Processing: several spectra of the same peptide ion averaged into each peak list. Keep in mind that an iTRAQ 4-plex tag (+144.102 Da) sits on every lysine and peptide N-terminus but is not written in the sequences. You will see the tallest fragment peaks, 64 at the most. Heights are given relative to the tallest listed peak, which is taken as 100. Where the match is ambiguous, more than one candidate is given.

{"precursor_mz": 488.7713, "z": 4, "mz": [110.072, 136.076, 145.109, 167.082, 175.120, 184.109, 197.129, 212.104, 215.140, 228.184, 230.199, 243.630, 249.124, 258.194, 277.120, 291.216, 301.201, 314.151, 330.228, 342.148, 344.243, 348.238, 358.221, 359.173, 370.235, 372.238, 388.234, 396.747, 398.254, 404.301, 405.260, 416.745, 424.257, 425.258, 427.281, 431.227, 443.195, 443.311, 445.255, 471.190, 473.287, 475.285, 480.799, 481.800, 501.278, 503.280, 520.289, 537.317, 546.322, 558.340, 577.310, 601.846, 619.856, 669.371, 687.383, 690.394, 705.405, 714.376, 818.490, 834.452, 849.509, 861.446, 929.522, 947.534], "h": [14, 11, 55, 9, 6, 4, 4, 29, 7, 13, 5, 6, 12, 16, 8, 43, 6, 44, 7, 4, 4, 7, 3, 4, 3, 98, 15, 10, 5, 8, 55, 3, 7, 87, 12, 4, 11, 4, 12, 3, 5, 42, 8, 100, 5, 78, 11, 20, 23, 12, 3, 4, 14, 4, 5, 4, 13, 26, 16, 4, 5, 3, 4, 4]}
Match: LNMPNFELGKDNK
Assignment confidence: secure
Backbone bonds with an ion: 11 of 12
Ion assignments: 291.22 y1 +K; 405.26 y2 +N; 520.29 y3 +D; 396.75 y4++ +K; 849.51 y5 +G; 425.26 y5++; 481.80 y6++ +L; 546.32 y7++ +E; 619.86 y8++ +F; 258.19 b1 +L; 372.24 b2 +N; 503.28 b3 +M; 714.38 b5 +PN; 861.45 b6 +F; 388.23 y2-NH3; 416.75 y5-NH3++; 473.29 y6-NH3++; 537.32 y7-H2O++; 230.20 a1; 344.24 a2; 475.29 a3; 184.11 int(PN-CO); 212.10 int(PN); 249.12 int(FE-CO); 277.12 int(FE); 330.23 int(GK); 359.17 int(PNF); 443.31 int(LGK); 445.26 int(GKD); 558.34 int(LGKD); 145.11 whole tag

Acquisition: Sample source (organism): Plasmodium falciparum. Fragmentation mode: HCD.